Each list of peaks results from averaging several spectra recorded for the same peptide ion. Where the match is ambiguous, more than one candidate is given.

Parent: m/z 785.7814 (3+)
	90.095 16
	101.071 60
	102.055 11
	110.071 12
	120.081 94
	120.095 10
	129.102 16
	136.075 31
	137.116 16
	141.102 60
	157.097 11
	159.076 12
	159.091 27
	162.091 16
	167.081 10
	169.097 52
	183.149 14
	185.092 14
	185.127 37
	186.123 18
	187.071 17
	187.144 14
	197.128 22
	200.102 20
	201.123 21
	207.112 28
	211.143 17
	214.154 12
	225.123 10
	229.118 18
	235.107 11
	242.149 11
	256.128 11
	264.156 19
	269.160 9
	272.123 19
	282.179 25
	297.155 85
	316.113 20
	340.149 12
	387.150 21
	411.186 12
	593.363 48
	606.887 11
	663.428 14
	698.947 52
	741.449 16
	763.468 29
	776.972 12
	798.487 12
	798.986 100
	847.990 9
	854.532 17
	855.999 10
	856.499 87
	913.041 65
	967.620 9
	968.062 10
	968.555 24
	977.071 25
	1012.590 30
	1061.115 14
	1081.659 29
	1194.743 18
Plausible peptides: {"FSPAQLDAEALINLLR(+10)PLTPR(+10)": "99%"}
Mods: a heavy SILAC label on R16 and a heavy SILAC label on R21
Molecular formula: C94[13C]12H175N21[15N]8O30
Calculated mass: 2354.3225 Da
Matched intensity: 76%
Species: Escherichia coli
Order not shown by the fragments: F1-S2, I12-R16, P17-T19
Peaks accounted for:
185.127 y1
282.179 y2
593.363 y5
606.887 y10²⁺
663.428 y11²⁺
698.947 y12²⁺
763.468 y13²⁺
798.986 y14²⁺
856.499 y15²⁺
913.041 y16²⁺
977.071 y17²⁺
1012.590 y18²⁺
1061.115 y19²⁺
235.107 b2
847.990 y15-NH3²⁺
968.062 y17-H2O²⁺
968.555 y17-NH3²⁺
207.112 a2
141.102 internal PA-CO
157.097 internal SP-CO
159.076 internal DA-CO
167.081 internal SP-H2O
169.097 internal PA
183.149 internal PL-CO
185.092 internal SP
187.071 internal DA
200.102 internal AQ
201.123 internal LD-CO
211.143 internal PL
214.154 internal QL-CO
229.118 internal LD
242.149 internal QL
256.128 internal SPA
272.123 internal AEA
297.155 internal PAQ
316.113 internal DAE
387.150 internal DAEA
101.071 imm Q
102.055 imm E
120.081 imm F

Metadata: This one is from Escherichia coli. The spectra were recorded with HCD fragmentation.